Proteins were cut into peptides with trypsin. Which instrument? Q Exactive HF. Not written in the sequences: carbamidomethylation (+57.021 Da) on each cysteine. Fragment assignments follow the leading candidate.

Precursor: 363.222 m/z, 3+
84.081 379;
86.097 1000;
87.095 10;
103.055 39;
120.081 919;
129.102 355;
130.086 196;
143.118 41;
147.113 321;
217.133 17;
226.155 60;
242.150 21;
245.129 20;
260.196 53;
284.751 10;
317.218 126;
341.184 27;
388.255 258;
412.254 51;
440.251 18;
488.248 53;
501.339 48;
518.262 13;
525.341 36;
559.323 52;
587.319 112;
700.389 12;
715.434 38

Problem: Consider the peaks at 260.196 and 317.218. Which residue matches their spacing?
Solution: For a gap of 57.022, the match is glycine (G), with residue mass 57.021.

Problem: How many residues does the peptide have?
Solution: 10 amino acid residues.

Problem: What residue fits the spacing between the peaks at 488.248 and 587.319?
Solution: The observed gap, 99.071, agrees with the residue mass of valine (V), 99.068.

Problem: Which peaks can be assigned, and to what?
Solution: 84.081 = immonium K-17, 86.097 = immonium L/I, 120.081 = immonium F, 129.102 = y1-18, 130.086 = y1-17, 147.113 = y1, 217.133 = a2, 226.155 = internal PK, 242.150 = internal LAG, 245.129 = b2, 260.196 = y2, 317.218 = y3, 341.184 = internal PKD, 388.255 = y4, 440.251 = internal PKDV, 488.248 = b4, 501.339 = y5, 559.323 = a5, 587.319 = b5, 715.434 = y7

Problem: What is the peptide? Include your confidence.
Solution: FPKDVLAGLK
Estimated probability: 99%
Competing matches: none

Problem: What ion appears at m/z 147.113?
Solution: The peak at m/z 147.113 is the ion y1, which here means the last residue (K), charge 1+.

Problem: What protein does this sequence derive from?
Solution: Scol-GGT (A0A646QER6, Hemiscolopendra marginata), residues 521 to 530 (other genes whose proteins hold it: 1).

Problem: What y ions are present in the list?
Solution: y1, y2, y3, y4, y5 and y7.

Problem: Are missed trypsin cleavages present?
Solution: 1 left uncut: after K3.